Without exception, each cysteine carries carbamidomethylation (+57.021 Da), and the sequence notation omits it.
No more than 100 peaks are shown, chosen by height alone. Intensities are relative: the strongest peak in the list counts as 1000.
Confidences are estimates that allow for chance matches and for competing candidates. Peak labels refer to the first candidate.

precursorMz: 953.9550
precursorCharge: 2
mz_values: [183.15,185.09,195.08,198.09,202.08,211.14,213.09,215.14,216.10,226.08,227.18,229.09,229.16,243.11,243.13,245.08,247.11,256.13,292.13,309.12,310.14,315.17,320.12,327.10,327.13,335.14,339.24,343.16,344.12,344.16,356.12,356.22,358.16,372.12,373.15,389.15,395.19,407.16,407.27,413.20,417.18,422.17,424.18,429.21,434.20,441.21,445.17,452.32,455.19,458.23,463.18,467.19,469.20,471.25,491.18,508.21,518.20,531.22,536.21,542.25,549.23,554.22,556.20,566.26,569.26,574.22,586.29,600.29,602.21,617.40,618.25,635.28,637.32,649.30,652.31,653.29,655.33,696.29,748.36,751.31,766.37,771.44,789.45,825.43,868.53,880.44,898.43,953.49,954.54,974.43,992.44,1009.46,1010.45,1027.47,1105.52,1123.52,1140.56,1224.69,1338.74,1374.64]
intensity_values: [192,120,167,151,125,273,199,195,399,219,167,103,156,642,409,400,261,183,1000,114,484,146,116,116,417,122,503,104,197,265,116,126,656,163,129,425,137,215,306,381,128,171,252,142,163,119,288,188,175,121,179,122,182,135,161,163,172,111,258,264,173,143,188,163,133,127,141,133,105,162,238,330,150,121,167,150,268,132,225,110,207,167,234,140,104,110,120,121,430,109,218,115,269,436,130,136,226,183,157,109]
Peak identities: y2-H2O+ 292.13, y2+ 310.14, b10+ 1027.47, b10-NH3+ 1010.45, y3+ 424.18, b11+ 1140.56, y3-NH3+ 407.16, b8-NH3+ 766.37, b5-NH3+ 469.20, b6-NH3+ 566.26, y4-NH3+ 508.21, b3+ 315.17, b4+ 429.21, b11-NH3+ 1123.52, b9+ 898.43, b10-H2O+ 1009.46, y7+ 880.44
Peptide matches:
1) ISNNGPTVDEILETNQY, 90%
Mods: none; Formula: C81H127N21O32; Mass error: -0.1 ppm; Bond coverage: 7 of 16; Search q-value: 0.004; Taxon: Caenorhabditis elegans; Specificity: one end was not made by the enzyme

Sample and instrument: Sampled organism(s): Caenorhabditis elegans. Recorded for this sample: strain: syp-4::ha(ie29); gfp::cosa-1(meIs8); genotype: HA-tagged SYP-4, GFP-tagged COSA-1; material: meiotic nuclei from germline; time: young adult (48 hours after L1); medium: peptone-enriched nematode growth medium with E. coli OP50; treatment: bait: anti-HA antibody (SYP-4::HA); extract: anti-HA immunoprecipitation, in-gel digestion. Digested with chymotrypsin.